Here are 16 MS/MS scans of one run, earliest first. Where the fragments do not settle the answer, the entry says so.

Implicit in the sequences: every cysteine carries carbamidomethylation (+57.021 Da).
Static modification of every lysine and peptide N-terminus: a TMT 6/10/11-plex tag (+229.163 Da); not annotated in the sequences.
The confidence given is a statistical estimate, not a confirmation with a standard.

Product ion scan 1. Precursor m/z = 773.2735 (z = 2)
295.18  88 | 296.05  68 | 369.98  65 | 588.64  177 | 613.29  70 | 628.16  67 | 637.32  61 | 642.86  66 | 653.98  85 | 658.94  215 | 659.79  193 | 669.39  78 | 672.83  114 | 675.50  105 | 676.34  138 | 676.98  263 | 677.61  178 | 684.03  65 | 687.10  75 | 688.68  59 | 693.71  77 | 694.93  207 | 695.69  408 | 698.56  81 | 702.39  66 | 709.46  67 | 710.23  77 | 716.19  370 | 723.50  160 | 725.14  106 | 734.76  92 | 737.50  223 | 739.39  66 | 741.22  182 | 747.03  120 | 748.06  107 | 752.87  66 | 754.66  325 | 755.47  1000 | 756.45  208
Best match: no reliable match

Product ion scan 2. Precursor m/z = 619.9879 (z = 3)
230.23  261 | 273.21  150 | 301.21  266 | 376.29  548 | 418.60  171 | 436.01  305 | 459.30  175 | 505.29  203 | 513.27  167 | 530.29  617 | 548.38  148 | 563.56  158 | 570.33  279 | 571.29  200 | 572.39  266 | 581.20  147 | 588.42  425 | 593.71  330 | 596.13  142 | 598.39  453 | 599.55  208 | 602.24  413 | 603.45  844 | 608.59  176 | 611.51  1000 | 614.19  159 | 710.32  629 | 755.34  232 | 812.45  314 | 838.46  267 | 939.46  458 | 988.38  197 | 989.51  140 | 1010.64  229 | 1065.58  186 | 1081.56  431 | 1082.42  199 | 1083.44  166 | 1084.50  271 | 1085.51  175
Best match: DETAVQDYHGHK
Match probability: 90%
Formula: C75[13C]8H126N20[15N]2O26 | Intensity explained: 18% | From protein: Prolyl endopeptidase (PREP, P48147)
Peaks accounted for:
230.23  261 ? | 273.21  150 ? | 301.21  266 ? | 376.29  548 y1 | 418.60  171 ? | 436.01  305 y5^2 | 459.30  175 ? | 505.29  203 y11^3 | 513.27  167 y2 | 530.29  617 ? | 548.38  148 y7-H2O^2 | 563.56  158 ? | 570.33  279 y3 | 571.29  200 ? | 572.39  266 ? | 581.20  147 ? | 588.42  425 ? | 593.71  330 ? | 596.13  142 ? | 598.39  453 ? | 599.55  208 ? | 602.24  413 ? | 603.45  844 ? | 608.59  176 ? | 611.51  1000 ? | 614.19  159 p-H2O^3 | 710.32  629 ? | 755.34  232 ? | 812.45  314 ? | 838.46  267 ? | 939.46  458 ? | 988.38  197 b7 | 989.51  140 b7 13C | 1010.64  229 ? | 1065.58  186 ? | 1081.56  431 ? | 1082.42  199 ? | 1083.44  166 ? | 1084.50  271 ? | 1085.51  175 ?

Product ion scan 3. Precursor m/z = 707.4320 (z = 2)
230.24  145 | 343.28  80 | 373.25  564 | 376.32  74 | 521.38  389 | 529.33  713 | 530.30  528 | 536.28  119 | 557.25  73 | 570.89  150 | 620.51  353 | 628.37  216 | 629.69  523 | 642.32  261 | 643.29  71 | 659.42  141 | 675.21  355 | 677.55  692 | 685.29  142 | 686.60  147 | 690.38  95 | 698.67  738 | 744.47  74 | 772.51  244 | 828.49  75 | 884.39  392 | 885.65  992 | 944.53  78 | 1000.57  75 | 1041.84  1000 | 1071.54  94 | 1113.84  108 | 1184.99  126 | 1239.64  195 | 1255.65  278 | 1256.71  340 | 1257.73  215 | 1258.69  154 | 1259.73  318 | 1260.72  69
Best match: ANKPGDVVR
Match probability: 60%
Alternatives: something else (40%)
Peaks accounted for:
230.24  145 ? | 343.28  80 ? | 373.25  564 y3 | 376.32  74 ? | 521.38  389 b6^2 | 529.33  713 ? | 530.30  528 ? | 536.28  119 ? | 557.25  73 y8^2 | 570.89  150 b7^2 | 620.51  353 b8^2 | 628.37  216 ? | 629.69  523 ? | 642.32  261 y6 | 643.29  71 y6 13C | 659.42  141 ? | 675.21  355 ? | 677.55  692 ? | 685.29  142 ? | 686.60  147 ? | 690.38  95 ? | 698.67  738 p-H2O^2 | 744.47  74 a3 | 772.51  244 b3 | 828.49  75 ? | 884.39  392 ? | 885.65  992 ? | 944.53  78 ? | 1000.57  75 ? | 1041.84  1000 ? | 1071.54  94 ? | 1113.84  108 y8 | 1184.99  126 ? | 1239.64  195 b8 | 1255.65  278 ? | 1256.71  340 ? | 1257.73  215 ? | 1258.69  154 ? | 1259.73  318 ? | 1260.72  69 ?

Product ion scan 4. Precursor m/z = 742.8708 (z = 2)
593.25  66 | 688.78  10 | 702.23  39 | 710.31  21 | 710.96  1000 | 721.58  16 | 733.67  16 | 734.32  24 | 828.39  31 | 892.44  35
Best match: FTDM[+15.9949]VATANNR
Match probability: 60%
Alternatives: something else (40%)
Peaks accounted for:
593.25  66 b3 | 688.78  10 ? | 702.23  39 ? | 710.31  21 ? | 710.96  1000 ? | 721.58  16 ? | 733.67  16 ? | 734.32  24 ? | 828.39  31 ? | 892.44  35 ?

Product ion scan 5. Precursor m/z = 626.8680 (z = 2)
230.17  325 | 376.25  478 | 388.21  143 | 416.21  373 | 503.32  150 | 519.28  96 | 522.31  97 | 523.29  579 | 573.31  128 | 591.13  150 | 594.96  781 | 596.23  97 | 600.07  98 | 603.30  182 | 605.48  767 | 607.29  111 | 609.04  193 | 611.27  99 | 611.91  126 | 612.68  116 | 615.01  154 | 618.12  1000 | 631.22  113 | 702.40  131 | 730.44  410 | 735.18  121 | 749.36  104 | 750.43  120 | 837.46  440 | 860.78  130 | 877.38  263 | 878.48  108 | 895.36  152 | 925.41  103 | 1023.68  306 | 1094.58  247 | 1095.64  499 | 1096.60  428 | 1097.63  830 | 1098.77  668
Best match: GESQVFK
Match probability: 80%
Alternatives: something else (20%)
Peaks accounted for:
230.17  325 ? | 376.25  478 y1 | 388.21  143 a2 | 416.21  373 b2 | 503.32  150 b3 | 519.28  96 ? | 522.31  97 ? | 523.29  579 y2 | 573.31  128 ? | 591.13  150 ? | 594.96  781 ? | 596.23  97 ? | 600.07  98 ? | 603.30  182 a4 | 605.48  767 ? | 607.29  111 ? | 609.04  193 ? | 611.27  99 ? | 611.91  126 ? | 612.68  116 ? | 615.01  154 ? | 618.12  1000 p-H2O^2 | 631.22  113 b4 | 702.40  131 a5 | 730.44  410 b5 | 735.18  121 ? | 749.36  104 ? | 750.43  120 y4 | 837.46  440 y5 | 860.78  130 ? | 877.38  263 b6 | 878.48  108 b6 13C | 895.36  152 ? | 925.41  103 ? | 1023.68  306 ? | 1094.58  247 ? | 1095.64  499 ? | 1096.60  428 ? | 1097.63  830 ? | 1098.77  668 ?

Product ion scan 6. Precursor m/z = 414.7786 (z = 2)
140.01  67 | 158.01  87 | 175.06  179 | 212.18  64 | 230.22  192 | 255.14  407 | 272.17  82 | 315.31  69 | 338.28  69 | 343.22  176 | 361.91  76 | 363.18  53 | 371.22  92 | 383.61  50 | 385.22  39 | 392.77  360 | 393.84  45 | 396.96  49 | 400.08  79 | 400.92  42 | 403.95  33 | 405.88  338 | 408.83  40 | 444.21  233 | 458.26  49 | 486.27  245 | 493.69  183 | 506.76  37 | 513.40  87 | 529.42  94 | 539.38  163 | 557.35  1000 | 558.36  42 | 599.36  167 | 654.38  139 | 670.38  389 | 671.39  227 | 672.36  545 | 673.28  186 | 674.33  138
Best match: unassigned

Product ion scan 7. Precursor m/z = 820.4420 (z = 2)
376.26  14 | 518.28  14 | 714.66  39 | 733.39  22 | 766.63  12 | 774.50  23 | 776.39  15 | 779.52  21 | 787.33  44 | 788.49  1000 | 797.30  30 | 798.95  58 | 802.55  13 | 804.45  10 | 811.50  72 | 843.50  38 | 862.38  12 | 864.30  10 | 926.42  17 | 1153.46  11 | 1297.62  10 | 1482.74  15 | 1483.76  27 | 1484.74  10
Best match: AFSM[+15.9949]DEPVAAK
Match probability: 90%
Formula: C67[13C]8H120N14[15N]2O22S | Intensity explained: 15% | From protein: G-protein coupled receptor family C group 5 member C (GPRC5C, Q9NQ84)
Peaks accounted for:
376.26  14 y1 | 518.28  14 ? | 714.66  39 y5 | 733.39  22 ? | 766.63  12 ? | 774.50  23 ? | 776.39  15 ? | 779.52  21 b5-H2O | 787.33  44 ? | 788.49  1000 ? | 797.30  30 b5 | 798.95  58 ? | 802.55  13 ? | 804.45  10 ? | 811.50  72 p-H2O^2 | 843.50  38 y6 | 862.38  12 ? | 864.30  10 ? | 926.42  17 b6 | 1153.46  11 ? | 1297.62  10 ? | 1482.74  15 ? | 1483.76  27 ? | 1484.74  10 ?

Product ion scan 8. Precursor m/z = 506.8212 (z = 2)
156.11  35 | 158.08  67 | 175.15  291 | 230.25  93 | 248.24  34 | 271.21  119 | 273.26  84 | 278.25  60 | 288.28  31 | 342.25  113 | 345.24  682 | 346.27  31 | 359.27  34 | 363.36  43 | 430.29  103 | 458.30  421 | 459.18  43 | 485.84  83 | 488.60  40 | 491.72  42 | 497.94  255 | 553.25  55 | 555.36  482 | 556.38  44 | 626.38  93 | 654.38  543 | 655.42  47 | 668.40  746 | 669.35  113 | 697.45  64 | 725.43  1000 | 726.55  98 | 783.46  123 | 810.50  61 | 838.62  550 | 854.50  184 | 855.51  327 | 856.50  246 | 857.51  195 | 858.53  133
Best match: DLPVALR
Match probability: 80%
Alternatives: something else (20%)
Peaks accounted for:
156.11  35 ? | 158.08  67 y1-NH3 | 175.15  291 y1 | 230.25  93 ? | 248.24  34 ? | 271.21  119 y2-NH3 | 273.26  84 ? | 278.25  60 y5^2 | 288.28  31 y2 | 342.25  113 y3-NH3 | 345.24  682 b1 | 346.27  31 ? | 359.27  34 y3 | 363.36  43 ? | 430.29  103 a2 | 458.30  421 y4 or b2 | 459.18  43 ? | 485.84  83 ? | 488.60  40 ? | 491.72  42 ? | 497.94  255 p-H2O^2 | 553.25  55 ? | 555.36  482 y5 or b3 | 556.38  44 ? | 626.38  93 a4 | 654.38  543 b4 | 655.42  47 b4 13C | 668.40  746 y6 | 669.35  113 y6 13C | 697.45  64 a5 | 725.43  1000 b5 | 726.55  98 b5 13C | 783.46  123 ? | 810.50  61 a6 | 838.62  550 b6 | 854.50  184 ? | 855.51  327 ? | 856.50  246 ? | 857.51  195 ? | 858.53  133 ?

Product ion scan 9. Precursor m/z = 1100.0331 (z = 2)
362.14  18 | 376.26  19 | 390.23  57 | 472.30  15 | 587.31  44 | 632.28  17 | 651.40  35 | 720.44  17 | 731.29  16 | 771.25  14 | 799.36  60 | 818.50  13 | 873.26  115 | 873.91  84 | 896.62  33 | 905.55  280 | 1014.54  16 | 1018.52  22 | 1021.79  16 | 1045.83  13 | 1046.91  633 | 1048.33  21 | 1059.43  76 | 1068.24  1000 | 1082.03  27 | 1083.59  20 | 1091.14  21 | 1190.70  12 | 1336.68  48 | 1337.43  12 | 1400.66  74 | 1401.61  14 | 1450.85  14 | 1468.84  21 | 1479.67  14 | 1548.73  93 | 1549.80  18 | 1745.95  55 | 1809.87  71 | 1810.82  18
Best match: CPPSQPFFNEDQM[+15.9949]K
Match probability: 90%
Formula: C91[13C]8H149N21[15N]2O29S2 | Intensity explained: 24% | From protein: Mucin-5B (MUC5B, Q9HC84)
Peaks accounted for:
362.14  18 ? | 376.26  19 y1 | 390.23  57 b1 | 472.30  15 ? | 587.31  44 ? | 632.28  17 ? | 651.40  35 y3 | 720.44  17 ? | 731.29  16 ? | 771.25  14 ? | 799.36  60 b5 | 818.50  13 ? | 873.26  115 ? | 873.91  84 ? | 896.62  33 ? | 905.55  280 y13^2 | 1014.54  16 ? | 1018.52  22 ? | 1021.79  16 ? | 1045.83  13 ? | 1046.91  633 ? | 1048.33  21 ? | 1059.43  76 ? | 1068.24  1000 ? | 1082.03  27 ? | 1083.59  20 ? | 1091.14  21 p-H2O^2 | 1190.70  12 ? | 1336.68  48 ? | 1337.43  12 ? | 1400.66  74 y9 | 1401.61  14 y9 13C | 1450.85  14 ? | 1468.84  21 ? | 1479.67  14 ? | 1548.73  93 b11 | 1549.80  18 b11 13C | 1745.95  55 ? | 1809.87  71 y13 | 1810.82  18 y13 13C

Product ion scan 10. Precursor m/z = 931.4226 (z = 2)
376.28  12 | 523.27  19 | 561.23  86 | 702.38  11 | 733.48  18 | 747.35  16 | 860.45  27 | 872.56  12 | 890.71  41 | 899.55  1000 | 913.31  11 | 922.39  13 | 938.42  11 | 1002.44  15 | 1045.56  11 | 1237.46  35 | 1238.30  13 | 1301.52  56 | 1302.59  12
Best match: ESDWLGQSM[+15.9949]FTCR
Match probability: 90%
Formula: C76[13C]4H121N20[15N]O26S2 | Intensity explained: 85% | From protein: Immunoglobulin heavy constant mu (IGHM, P01871)
Peaks accounted for:
376.28  12 ? | 523.27  19 ? | 561.23  86 b3 | 702.38  11 ? | 733.48  18 ? | 747.35  16 b4 | 860.45  27 b5 | 872.56  12 ? | 890.71  41 ? | 899.55  1000 b6-H2O | 913.31  11 ? | 922.39  13 ? | 938.42  11 ? | 1002.44  15 ? | 1045.56  11 b7 | 1237.46  35 ? | 1238.30  13 ? | 1301.52  56 y10 | 1302.59  12 y10 13C

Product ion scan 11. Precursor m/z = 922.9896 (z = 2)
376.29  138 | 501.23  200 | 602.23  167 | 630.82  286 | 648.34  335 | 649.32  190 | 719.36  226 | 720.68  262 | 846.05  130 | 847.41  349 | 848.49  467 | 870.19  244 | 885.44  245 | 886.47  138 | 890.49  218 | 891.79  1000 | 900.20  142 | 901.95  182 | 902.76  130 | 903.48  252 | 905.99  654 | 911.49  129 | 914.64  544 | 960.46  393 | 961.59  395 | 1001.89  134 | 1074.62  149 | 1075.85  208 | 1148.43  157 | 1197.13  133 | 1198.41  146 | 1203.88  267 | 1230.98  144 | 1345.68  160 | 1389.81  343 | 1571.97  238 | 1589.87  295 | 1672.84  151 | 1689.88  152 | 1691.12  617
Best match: unknown

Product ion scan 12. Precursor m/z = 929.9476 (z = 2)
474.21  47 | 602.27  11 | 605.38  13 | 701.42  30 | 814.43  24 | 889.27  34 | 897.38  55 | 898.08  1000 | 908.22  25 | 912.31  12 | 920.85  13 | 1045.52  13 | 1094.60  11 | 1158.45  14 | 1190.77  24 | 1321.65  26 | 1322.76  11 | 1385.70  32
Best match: EDAGVICSEFM[+15.9949]SLR
Match probability: 90%
Formula: C75[13C]4H128N19[15N]O27S2 | Intensity explained: 12% | From protein: Scavenger receptor cysteine-rich type 1 protein M130 (CD163, Q86VB7)
Peaks accounted for:
474.21  47 b2 | 602.27  11 b4 | 605.38  13 ? | 701.42  30 b5 | 814.43  24 b6 | 889.27  34 ? | 897.38  55 ? | 898.08  1000 ? | 908.22  25 ? | 912.31  12 ? | 920.85  13 ? | 1045.52  13 ? | 1094.60  11 ? | 1158.45  14 ? | 1190.77  24 b9 | 1321.65  26 ? | 1322.76  11 ? | 1385.70  32 y12

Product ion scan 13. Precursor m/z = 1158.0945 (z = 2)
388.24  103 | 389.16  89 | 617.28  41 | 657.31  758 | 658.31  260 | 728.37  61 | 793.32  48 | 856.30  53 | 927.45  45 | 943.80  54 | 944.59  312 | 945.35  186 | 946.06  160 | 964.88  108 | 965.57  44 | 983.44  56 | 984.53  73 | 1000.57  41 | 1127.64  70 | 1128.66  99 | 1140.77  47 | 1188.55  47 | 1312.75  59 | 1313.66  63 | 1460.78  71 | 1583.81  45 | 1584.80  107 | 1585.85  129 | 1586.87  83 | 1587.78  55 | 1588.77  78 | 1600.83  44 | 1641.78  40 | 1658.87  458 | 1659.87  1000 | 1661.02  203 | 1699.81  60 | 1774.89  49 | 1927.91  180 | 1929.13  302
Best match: unassigned

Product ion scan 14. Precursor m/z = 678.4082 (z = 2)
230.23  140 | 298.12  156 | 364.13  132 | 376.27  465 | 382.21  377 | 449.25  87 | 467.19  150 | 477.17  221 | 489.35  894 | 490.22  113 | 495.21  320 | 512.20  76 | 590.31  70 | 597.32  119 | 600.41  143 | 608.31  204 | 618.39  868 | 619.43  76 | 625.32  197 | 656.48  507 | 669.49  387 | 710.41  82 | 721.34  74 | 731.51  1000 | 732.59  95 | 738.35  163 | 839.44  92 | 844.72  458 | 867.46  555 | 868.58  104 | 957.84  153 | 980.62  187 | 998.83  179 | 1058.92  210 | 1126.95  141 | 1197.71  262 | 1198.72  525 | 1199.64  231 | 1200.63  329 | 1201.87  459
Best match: no confident match

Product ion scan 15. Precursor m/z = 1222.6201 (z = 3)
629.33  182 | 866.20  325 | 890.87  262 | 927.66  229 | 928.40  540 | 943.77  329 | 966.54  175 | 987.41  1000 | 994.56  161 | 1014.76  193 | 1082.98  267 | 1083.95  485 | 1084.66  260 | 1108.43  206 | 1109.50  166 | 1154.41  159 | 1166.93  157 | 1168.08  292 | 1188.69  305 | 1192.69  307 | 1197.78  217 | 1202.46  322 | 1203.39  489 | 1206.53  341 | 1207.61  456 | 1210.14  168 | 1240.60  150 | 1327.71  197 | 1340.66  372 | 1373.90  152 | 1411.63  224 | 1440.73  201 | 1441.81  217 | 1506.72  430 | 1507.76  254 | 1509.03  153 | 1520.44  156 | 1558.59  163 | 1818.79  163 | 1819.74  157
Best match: none found

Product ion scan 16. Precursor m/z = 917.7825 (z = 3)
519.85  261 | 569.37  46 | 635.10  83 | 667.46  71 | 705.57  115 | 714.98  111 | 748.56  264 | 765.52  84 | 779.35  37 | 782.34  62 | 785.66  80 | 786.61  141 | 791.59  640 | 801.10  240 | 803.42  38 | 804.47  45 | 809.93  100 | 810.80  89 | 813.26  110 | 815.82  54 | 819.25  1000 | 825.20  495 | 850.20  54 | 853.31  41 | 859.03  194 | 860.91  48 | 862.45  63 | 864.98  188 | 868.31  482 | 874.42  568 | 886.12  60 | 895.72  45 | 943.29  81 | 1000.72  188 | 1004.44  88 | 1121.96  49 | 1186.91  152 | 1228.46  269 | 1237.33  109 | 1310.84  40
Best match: not identified

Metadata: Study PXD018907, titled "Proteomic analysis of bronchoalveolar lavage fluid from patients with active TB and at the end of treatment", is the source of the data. Source species: Homo sapiens. Exploratory study of the host proteome in bronchoalveolar lavage fluid supernatant from tuberculosis patients, comparing active pretreatment TB cases with clinically cured patients at the end of standard 6-month therapy (one of whom later relapsed). All ten patient samples were multiplexed in a single TMT 10-plex set and fractionated into 10 fractions before LC-MS. BALF supernatant filtered, concentrated, albumin/IgG depleted, acetone precipitated, FASP trypsin digestion, TMT 10-plex labelling, pooled, C18 StageTip high-pH fractionation (10 fractions); nanoLC C18, Orbitrap Fusion Lumos, positive DDA SPS-MS3. Experimental condition: material: bronchoalveolar lavage fluid supernatant; mixed groups: active TB pretreatment and end of treatment in one TMT set; extract: albumin and IgG depleted, C18 StageTip fractionated peptides; fraction: fraction 3. Enzyme used for proteolysis: trypsin. The fragmentation method was CID, and the measurements were made on Orbitrap Fusion Lumos. Fragment masses are of low resolution, good to about 0.5 m/z.